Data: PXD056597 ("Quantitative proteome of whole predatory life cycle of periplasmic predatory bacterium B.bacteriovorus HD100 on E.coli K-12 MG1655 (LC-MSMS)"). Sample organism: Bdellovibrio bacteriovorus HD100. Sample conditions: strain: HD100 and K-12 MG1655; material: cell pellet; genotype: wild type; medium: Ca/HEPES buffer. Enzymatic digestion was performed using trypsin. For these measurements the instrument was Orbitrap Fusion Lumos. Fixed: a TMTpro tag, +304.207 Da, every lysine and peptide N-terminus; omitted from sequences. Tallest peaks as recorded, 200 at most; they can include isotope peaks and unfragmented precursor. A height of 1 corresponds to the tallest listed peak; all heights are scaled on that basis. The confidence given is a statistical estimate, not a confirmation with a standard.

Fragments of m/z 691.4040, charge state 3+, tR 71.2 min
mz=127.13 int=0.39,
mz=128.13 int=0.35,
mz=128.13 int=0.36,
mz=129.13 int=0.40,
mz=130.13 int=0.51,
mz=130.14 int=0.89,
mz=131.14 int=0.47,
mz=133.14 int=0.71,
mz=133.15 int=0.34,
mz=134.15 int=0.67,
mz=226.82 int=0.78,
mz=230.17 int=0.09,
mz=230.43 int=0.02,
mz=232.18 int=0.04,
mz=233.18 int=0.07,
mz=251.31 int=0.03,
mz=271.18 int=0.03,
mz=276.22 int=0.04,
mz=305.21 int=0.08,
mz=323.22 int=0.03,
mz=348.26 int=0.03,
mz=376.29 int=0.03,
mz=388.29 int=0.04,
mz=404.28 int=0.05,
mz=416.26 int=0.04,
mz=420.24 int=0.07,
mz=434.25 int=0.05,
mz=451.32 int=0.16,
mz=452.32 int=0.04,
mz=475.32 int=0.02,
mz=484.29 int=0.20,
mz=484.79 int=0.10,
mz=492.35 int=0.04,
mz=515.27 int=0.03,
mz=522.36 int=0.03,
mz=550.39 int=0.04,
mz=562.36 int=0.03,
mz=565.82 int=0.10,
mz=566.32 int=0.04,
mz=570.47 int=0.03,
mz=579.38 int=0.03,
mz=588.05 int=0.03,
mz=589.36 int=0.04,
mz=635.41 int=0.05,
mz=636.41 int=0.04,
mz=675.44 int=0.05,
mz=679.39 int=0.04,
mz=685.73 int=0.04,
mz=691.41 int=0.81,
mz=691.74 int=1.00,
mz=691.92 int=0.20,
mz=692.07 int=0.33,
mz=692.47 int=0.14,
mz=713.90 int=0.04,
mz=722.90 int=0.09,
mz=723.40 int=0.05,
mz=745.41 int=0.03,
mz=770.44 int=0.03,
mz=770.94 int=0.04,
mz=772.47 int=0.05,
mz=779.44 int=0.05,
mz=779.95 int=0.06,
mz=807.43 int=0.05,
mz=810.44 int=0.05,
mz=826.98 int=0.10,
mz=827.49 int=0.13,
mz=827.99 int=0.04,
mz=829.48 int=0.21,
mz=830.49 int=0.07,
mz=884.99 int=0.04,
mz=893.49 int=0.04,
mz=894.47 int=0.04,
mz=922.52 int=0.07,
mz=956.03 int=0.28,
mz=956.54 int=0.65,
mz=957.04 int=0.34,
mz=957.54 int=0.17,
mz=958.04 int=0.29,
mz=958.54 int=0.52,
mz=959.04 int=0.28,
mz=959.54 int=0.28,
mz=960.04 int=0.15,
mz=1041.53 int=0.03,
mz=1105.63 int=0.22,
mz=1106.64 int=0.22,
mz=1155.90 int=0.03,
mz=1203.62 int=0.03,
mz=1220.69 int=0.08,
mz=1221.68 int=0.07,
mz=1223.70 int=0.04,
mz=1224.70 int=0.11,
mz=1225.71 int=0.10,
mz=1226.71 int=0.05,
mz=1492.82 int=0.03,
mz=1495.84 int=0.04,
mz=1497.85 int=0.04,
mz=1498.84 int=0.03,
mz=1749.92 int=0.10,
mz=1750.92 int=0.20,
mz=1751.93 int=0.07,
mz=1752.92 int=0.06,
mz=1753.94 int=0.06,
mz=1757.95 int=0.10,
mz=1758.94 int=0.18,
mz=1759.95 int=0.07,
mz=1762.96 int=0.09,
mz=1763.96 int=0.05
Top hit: DKDYLGGSIVAGLR (0.99)
PTMs: only the fixed ones; Elemental formula: C80[13C]14H156N20[15N]4O27; Error: -1.0 ppm; Share of listed intensity explained: 44%; Backbone bonds with an ion: 9 of 13; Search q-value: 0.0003; From protein: Type III pantothenate kinase (coaX, Q6MHI0); Position in protein: 143-156
Labelled peaks:
y4	416.26
y8	772.47
y9	829.48
y11	1105.63
y13^2+	826.98
b1	420.24
b3^2+	484.29
b4^2+	565.82
b7^2+	679.39
b8^2+	722.90
b9^2+	779.44
y2-17	271.18
y12-17	1203.62
b8-18^2+	713.90
b9-18^2+	770.44
prec-17^3+	685.73
whole tag	305.21
tag reporter	127.13
tag reporter	128.13
tag reporter	128.13
tag reporter	129.13
tag reporter	130.13
tag reporter	130.14
tag reporter	131.14
tag reporter	133.14
tag reporter	133.15
tag reporter	134.15
b3^2+ isotope	484.79
b4^2+ isotope	566.32
b8^2+ isotope	723.40
b9-18^2+ isotope	770.94
b9^2+ isotope	779.95
y13^2+ isotope	827.49
y13^2+ 2nd isotope	827.99
y9 isotope	830.49
y11 isotope	1106.64